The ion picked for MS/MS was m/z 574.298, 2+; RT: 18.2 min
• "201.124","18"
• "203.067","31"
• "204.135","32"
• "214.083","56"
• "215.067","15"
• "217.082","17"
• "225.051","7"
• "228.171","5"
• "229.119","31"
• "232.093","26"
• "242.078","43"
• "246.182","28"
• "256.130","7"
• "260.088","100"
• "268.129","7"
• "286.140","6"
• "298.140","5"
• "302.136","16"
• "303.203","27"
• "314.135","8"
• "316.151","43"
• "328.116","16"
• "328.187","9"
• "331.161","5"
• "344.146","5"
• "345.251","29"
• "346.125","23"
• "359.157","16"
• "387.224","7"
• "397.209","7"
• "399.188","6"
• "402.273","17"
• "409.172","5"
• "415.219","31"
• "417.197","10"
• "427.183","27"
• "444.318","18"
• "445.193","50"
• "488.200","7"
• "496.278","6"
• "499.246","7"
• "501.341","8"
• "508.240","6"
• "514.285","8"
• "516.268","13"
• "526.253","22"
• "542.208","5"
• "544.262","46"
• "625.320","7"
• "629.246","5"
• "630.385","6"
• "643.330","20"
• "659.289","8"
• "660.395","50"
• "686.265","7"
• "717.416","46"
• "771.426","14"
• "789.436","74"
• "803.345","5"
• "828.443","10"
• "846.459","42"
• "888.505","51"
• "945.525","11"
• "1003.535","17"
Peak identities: y2 = 246.18, y3 = 345.25, y4 = 444.32, y6 = 660.40, y7 = 789.44, y8 = 888.51, y9 = 1003.54, b2 = 260.09, b3 = 359.16, b4 = 488.20, b7 = 803.35, y2-H2O = 228.17, y7-H2O = 771.43, b2-H2O = 242.08, b6-H2O = 686.27, a2 = 232.09, a3 = 331.16, int. VES-H2O = 298.14, int. VES = 316.15, int. ESE-H2O = 328.12, int. EVV = 328.19, int. DVE = 344.15, int. ESE = 346.13, int. SEVV = 415.22, int. VESE = 445.19
Shortlist:
  [+57.0215]-SDVESEVVVK (confidence 85%)
Theoretical neutral mass: 1146.5768 Da
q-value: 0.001
Protein match: Arylphorin (LOC113516268, Q24995)
Residues: 520-529

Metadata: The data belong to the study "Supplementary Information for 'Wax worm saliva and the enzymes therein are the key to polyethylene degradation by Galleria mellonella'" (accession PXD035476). The biological source of the sample is Galleria mellonella. The sample: material: saliva; time: larva; medium: beeswax. Protease used: trypsin. The instrument used was Q Exactive HF.